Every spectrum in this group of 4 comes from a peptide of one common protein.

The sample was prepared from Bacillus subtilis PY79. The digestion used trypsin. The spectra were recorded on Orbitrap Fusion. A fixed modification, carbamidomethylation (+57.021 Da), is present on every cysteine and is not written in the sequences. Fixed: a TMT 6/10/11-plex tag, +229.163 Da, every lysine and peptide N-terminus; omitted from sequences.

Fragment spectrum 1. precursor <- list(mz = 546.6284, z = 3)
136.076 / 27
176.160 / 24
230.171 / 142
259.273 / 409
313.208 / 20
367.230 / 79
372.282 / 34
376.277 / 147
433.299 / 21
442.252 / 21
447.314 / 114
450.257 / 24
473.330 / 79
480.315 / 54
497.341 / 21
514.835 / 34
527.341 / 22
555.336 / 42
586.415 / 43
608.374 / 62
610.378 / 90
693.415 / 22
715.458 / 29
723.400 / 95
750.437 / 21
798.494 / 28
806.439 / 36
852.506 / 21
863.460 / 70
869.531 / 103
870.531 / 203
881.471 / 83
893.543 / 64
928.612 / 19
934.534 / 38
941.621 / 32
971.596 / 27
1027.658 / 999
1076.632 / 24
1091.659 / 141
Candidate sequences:
#1 HLQDTGM[Oxidation]YAK: firm
Fragment ions: y1 (376.277), y2 (447.314), y3 (610.378), b1 (367.230), b2 (480.315), b3 (608.374), b4 (723.400), b6 (881.471), y4-CH4SO (693.415), y5-CH4SO (750.437), b5-H2O (806.439), b6-H2O (863.460), imm(Y) (136.076), tag ion (230.171)

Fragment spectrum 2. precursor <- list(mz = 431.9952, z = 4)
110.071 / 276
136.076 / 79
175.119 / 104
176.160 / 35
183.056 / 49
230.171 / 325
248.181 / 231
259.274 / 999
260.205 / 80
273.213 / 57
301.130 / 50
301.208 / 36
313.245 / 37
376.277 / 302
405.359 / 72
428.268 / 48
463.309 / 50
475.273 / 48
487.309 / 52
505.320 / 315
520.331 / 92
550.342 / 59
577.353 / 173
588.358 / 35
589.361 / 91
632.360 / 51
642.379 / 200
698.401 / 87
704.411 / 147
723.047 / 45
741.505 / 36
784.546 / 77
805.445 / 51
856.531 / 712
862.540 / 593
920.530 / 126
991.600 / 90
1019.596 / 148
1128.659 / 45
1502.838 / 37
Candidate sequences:
#1 AM[Oxidation]KDYHEK: firm
Fragment ions: y1 (376.277), y2 (505.320), y3 (642.379), y4 (805.445), b1 (301.208), b4 (920.530), y2-H2O (487.309), b3-CH4SO (741.505), b4-CH4SO (856.531), b5-CH4SO (1019.596), a1 (273.213), imm(H) (110.071), imm(Y) (136.076), tag ion (230.171)

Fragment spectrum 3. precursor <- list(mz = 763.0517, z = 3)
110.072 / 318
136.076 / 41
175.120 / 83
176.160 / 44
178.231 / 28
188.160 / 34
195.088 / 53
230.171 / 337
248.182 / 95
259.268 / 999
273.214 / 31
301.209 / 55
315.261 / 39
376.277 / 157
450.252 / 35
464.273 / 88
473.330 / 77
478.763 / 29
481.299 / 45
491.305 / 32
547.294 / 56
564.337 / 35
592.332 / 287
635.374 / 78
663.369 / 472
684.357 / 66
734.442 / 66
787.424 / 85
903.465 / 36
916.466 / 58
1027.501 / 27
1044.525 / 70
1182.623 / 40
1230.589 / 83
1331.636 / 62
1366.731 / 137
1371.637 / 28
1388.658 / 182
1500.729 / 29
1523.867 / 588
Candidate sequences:
#1 AYQAVHGTGEQEAQNWLR: firm
Fragment ions: y1 (175.120), y6 (787.424), y7 (916.466), y8 (1044.525), y10 (1230.589), y11 (1331.636), y12 (1388.658), b1 (301.209), b2 (464.273), b3 (592.332), b4 (663.369), b6(2+) (450.252), b7(2+) (478.763), b12 (1500.729), y8-NH3 (1027.501), y12-NH3 (1371.637), a1 (273.214), a3 (564.337), a4 (635.374), int HG (195.088), imm(H) (110.072), imm(Y) (136.076), tag ion (230.171)

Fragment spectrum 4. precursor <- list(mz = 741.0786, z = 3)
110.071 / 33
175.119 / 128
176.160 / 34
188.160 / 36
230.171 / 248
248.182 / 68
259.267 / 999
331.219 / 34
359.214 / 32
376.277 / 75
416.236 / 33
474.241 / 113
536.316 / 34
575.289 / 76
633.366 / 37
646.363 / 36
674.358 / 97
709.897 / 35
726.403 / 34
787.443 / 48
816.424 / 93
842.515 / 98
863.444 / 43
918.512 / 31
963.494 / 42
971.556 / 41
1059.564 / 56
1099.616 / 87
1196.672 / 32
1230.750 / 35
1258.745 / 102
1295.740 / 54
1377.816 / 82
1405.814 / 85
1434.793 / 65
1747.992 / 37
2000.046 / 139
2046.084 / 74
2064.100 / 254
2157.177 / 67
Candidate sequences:
#1 EDTVIGGKFPITTNDR: firm
Fragment ions: y1 (175.119), y7 (816.424), y8 (963.494), y11 (1434.793), y14 (1747.992), b1 (359.214), b2 (474.241), b3 (575.289), b4 (674.358), b5 (787.443), b8 (1258.745), b9 (1405.814), a1 (331.219), a4 (646.363), a8 (1230.750), a9 (1377.816), tag ion (230.171)

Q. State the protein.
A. Bifunctional cytochrome P450/NADPH--P450 reductase 1 (cypD, O08394).

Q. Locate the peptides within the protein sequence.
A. AMKDYHEK (113-120), EDTVIGGKFPITTNDR (340-355), AYQAVHGTGEQEAQNWLR (1028-1045), HLQDTGMYAK (1046-1055).

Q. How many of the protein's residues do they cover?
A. They account for 52 of the protein's 1061 residues (5%).